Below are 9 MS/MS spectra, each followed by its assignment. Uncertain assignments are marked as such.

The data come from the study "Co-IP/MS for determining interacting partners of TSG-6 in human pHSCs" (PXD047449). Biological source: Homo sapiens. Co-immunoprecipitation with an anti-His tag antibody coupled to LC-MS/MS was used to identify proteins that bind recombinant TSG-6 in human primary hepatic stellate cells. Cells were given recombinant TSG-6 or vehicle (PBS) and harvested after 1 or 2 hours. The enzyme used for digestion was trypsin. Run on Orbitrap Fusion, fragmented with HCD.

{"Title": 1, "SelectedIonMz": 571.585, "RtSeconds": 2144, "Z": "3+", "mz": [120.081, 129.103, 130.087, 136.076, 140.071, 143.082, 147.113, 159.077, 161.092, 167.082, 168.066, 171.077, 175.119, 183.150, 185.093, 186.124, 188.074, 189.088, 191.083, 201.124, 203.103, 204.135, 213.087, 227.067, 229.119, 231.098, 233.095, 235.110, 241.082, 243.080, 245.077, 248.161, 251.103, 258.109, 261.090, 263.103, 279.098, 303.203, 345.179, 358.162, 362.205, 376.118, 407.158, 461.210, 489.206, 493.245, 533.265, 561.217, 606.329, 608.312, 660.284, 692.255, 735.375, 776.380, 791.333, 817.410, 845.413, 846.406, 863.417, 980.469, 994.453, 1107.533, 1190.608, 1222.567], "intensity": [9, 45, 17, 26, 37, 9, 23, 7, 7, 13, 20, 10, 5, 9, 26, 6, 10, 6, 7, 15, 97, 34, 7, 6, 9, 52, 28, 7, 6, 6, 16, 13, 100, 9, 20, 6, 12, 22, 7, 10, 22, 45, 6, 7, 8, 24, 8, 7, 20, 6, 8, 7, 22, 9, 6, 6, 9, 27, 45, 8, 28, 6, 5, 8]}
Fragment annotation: {"y1-H2O+": 129.10, "y1-NH3+": 130.09, "y1+": 147.11, "y2-H2O+": 186.12, "a2+": 203.10, "y2+": 204.14, "b2-H2O+": 213.09, "b2+": 231.10, "y3+": 303.20, "int. EDL": 358.16, "int. MED": 376.12, "int. MEDL": 489.21, "y7+": 776.38, "y8+": 863.42, "y9+": 994.45, "y10+": 1107.53, "y11+": 1222.57}
Rank 1: TEMEDLMSS[Formyl]KDDVGK (0.55); else TEMEDLMSSK[Formyl]DDVGK (0.30)
Positional isomers that this scan does not fully resolve.
Protein match: Myosin-9 (MYH9, P35579)
Measured neutral mass: 1711.733 Da

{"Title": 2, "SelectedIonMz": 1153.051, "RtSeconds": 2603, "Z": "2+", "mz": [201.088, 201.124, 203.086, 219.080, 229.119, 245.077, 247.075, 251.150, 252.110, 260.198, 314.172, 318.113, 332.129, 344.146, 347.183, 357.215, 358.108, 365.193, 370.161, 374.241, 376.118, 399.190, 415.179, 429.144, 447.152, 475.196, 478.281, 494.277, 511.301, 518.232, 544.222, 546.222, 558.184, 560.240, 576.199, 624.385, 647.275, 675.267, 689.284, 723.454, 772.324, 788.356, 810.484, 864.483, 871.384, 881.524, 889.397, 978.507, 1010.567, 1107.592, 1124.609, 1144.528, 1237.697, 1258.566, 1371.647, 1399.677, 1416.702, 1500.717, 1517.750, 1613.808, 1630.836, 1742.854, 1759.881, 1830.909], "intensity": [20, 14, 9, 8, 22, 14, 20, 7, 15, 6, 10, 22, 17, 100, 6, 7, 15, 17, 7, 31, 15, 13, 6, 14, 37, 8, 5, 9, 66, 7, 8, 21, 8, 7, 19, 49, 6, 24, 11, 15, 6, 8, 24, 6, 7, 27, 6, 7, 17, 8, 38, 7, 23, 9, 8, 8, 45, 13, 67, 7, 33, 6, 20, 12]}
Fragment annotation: {"a2+": 201.12, "b2+": 229.12, "int. AEL": 314.17, "int. DMA": 318.11, "int. MAE": 332.13, "b3+": 344.15, "int. EDM-H2O": 358.11, "int. LHN": 365.19, "int. EDM": 376.12, "int. LHNL": 478.28, "a5+": 518.23, "b5+": 546.22, "a6+": 647.28, "b6+": 675.27, "b7+": 788.36, "b8-H2O+": 871.38, "b8+": 889.40, "prec-NH3++": 1144.53, "y12-NH3+": 1399.68, "y12+": 1416.70, "y13-NH3+": 1500.72, "y13+": 1517.75, "y14-NH3+": 1613.81, "y14+": 1630.84, "y15-NH3+": 1742.85, "y15+": 1759.88, "y16+": 1830.91}
Rank 1: VEDMAELTC[Trioxidation]LNEASVLHNLR (0.30)
Measured neutral mass: 2304.087 Da

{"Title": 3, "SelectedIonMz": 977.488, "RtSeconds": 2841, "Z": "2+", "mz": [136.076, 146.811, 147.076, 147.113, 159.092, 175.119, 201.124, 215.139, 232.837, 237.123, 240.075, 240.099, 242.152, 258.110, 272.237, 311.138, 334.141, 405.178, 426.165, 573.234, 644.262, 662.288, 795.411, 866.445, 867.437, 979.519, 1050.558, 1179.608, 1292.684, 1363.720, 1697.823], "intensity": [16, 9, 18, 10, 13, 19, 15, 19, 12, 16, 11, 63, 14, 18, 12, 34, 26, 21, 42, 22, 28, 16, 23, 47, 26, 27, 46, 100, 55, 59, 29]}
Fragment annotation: {"immonium Y": 136.08, "y1+": 175.12, "b2-H2O+": 240.10, "b2+": 258.11, "b3-H2O+": 311.14, "int. ADF": 334.14, "int. ADFA": 405.18, "b4-H2O+": 426.17, "b5-H2O+": 573.23, "b6-H2O+": 644.26, "b6+": 662.29, "y6+": 795.41, "y7+": 866.45, "y8+": 979.52, "y9+": 1050.56, "y10+": 1179.61, "y11+": 1292.68, "y12+": 1363.72}
Rank 1: EQADFALEALAK[Formyl]ATYER (0.35); else EQADFAIEALAK[Formyl]ATYER (0.35); else EQADFALEALAKAT[Formyl]YER (0.15)
Measured neutral mass: 1952.961 Da

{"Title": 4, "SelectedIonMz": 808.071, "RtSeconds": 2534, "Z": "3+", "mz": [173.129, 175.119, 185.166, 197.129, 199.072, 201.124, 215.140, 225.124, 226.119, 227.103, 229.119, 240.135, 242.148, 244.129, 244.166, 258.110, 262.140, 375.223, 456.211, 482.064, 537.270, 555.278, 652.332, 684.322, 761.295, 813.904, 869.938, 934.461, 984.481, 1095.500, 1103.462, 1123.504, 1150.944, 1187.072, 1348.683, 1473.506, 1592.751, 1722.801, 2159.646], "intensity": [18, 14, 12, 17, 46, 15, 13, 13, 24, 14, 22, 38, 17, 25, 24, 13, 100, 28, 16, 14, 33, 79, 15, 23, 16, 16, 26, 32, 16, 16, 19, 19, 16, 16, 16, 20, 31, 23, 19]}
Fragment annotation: {"b2+": 199.07, "int. VE-CO": 201.12, "int. VE": 229.12, "int. LQ": 242.15, "y2-H2O+": 244.13, "int. QE": 258.11, "y2+": 262.14, "y3+": 375.22, "b4+": 456.21, "b5-H2O+": 537.27, "b5+": 555.28, "y5+": 652.33, "b6+": 684.32, "y14++": 869.94, "y15++": 934.46}
Rank 1: TN[Ammonia-loss]EKVELQELNDRFANYIDK (0.40)
Measured neutral mass: 2421.191 Da

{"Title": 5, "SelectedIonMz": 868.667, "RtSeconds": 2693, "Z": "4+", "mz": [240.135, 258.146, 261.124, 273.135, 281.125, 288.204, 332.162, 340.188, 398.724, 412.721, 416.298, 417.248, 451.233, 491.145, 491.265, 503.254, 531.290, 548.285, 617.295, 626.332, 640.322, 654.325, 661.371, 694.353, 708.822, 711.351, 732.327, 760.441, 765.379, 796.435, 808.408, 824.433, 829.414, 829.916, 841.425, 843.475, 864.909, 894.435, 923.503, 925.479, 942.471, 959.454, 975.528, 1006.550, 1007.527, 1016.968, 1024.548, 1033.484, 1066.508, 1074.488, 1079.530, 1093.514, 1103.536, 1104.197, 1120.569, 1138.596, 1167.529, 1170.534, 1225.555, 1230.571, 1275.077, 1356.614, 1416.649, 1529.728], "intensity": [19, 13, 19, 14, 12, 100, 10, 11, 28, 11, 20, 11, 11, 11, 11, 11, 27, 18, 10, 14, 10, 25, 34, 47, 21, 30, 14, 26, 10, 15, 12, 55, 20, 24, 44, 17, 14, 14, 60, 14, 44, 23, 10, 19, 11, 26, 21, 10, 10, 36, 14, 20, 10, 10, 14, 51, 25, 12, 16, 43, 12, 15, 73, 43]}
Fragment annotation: {"int. EK-H2O": 240.14, "int. EK": 258.15, "b2+": 261.12, "y2+": 288.20, "int. PIE": 340.19, "y3+": 417.25, "int. DDME": 491.15, "b4+": 503.25, "y4+": 531.29, "b11-NH3++": 654.33, "y5+": 694.35, "y10++": 708.82, "b12-H2O++": 711.35, "y11++": 765.38, "y12++": 829.41, "y12++ iso1": 829.92, "y6+": 841.43, "b8+": 923.50, "y14++": 959.45, "b9-H2O+": 1006.55, "y15++": 1016.97, "b9+": 1024.55, "y24+++": 1033.48, "y16++": 1074.49, "y8+": 1093.51, "y26+++": 1103.54, "b10-H2O+": 1120.57, "b10+": 1138.60, "y17++": 1167.53, "y9+": 1230.57, "y19++": 1275.08, "y10+": 1416.65, "y11+": 1529.73}
Rank 1: YPIEHGIITNWDDMEKIWHHS[Formyl]FYNELR (0.85)
Matched intensity: 64%
Measured neutral mass: 3470.639 Da

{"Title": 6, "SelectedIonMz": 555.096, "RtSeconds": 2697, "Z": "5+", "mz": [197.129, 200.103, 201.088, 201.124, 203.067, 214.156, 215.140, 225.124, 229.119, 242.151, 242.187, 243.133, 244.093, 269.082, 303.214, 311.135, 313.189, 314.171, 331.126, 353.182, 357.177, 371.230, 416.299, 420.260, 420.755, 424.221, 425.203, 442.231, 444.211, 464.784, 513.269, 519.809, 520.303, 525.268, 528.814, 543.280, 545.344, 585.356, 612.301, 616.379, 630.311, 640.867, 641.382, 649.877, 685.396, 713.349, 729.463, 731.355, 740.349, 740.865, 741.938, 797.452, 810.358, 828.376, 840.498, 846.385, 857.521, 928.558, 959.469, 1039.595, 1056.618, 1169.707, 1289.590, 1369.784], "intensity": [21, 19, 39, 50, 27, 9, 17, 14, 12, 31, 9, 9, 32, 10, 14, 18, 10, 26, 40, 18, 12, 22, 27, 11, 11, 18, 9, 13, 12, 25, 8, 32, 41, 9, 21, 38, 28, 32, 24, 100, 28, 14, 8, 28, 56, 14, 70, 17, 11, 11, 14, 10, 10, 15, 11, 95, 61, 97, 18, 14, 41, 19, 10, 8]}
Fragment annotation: {"a2+": 215.14, "b2-H2O+": 225.12, "b2+": 243.13, "b3+": 357.18, "y9++": 464.78, "y5+": 545.34, "y12++": 585.36, "b6+": 685.40, "y7+": 729.46, "y9+": 928.56, "y12+": 1169.71}
Rank 1: ELNKSIN[Deamidated]PDEAVAYGAAVQAAILIGDK (0.45)
Measured neutral mass: 2770.444 Da

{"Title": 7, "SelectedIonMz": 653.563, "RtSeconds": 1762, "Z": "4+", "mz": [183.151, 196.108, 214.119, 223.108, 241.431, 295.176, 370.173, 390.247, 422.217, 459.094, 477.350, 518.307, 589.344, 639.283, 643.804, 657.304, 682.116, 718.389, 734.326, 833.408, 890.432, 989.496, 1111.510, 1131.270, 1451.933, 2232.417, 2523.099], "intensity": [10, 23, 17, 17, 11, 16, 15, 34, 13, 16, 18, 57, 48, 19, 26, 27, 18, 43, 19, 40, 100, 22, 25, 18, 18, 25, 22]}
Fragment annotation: {"y5++": 295.18, "y3+": 390.25, "b4+": 422.22, "y4+": 518.31, "y5+": 589.34, "y6+": 718.39, "y7+": 833.41, "y8+": 890.43, "y9+": 989.50}
Rank 1: HQGVMVGM[Oxidation]GQKDC[Propionamide]YVGDEAQSKR via the M+1 peak (0.50); else HQGVM[Oxidation]VGMGQKDC[Propionamide]YVGDEAQSKR via the M+1 peak (0.40)
Positional isomers that this scan does not fully resolve.
Protein match: Beta-actin-like protein 2 (ACTBL2, Q562R1)
Measured neutral mass: 2610.223 Da (M+1 peak)

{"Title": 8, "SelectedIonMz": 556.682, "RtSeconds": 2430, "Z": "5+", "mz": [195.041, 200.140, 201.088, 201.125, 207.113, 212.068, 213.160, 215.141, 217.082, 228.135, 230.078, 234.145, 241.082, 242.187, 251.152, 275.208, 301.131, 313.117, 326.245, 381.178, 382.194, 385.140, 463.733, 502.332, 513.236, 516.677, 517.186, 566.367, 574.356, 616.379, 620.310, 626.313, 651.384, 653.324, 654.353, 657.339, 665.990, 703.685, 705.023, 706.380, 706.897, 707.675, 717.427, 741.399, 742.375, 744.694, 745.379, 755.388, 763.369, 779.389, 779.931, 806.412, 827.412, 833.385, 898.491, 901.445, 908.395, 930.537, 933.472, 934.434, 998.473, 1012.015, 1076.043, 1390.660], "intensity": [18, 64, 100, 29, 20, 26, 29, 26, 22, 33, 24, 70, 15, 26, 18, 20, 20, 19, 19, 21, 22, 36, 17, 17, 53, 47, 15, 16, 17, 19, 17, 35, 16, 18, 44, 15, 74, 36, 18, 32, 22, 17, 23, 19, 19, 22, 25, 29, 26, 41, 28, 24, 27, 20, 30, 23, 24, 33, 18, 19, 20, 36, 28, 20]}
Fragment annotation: {"b2-H2O+": 212.07, "b2+": 230.08, "y2+": 234.15, "b3-H2O+": 313.12, "y6++": 382.19, "y3+": 385.14, "y4+": 513.24, "y14+++": 620.31, "b6-H2O+": 653.32, "b11-H2O++": 654.35, "y15+++": 665.99, "y16+++": 703.69, "y18+++": 779.39, "y15++": 998.47}
Rank 1: DNTINLIHTFRDYLHYHIKC[Trioxidation]SK (0.90)
Matched intensity: 28%
Protein match: Actin-related protein 2/3 complex subunit 2 (ARPC2, O15144)
Measured neutral mass: 2778.374 Da

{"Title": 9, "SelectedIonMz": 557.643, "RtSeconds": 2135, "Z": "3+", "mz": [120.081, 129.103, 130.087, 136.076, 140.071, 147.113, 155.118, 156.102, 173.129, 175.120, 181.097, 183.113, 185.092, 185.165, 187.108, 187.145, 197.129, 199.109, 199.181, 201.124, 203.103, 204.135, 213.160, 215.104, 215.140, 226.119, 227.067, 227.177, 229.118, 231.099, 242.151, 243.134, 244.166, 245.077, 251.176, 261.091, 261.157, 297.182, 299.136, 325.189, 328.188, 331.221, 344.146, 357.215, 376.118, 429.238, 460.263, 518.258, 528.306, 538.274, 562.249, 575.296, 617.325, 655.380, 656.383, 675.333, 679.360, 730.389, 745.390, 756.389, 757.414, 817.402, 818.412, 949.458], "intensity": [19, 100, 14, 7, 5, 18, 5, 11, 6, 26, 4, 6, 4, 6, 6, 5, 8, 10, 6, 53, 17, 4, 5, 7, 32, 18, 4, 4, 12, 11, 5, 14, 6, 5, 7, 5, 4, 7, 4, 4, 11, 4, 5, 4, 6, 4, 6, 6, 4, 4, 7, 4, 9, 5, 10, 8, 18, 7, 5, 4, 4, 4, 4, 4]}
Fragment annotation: {"y1+": 175.12, "b2-NH3+": 297.18, "y2+": 331.22, "b3+": 429.24, "y3+": 460.26, "b4+": 528.31, "y4+": 575.30, "y11++": 679.36}
Rank 1: LK[Lactyl]DVLLQVDDERR (0.40)
Measured neutral mass: 1669.907 Da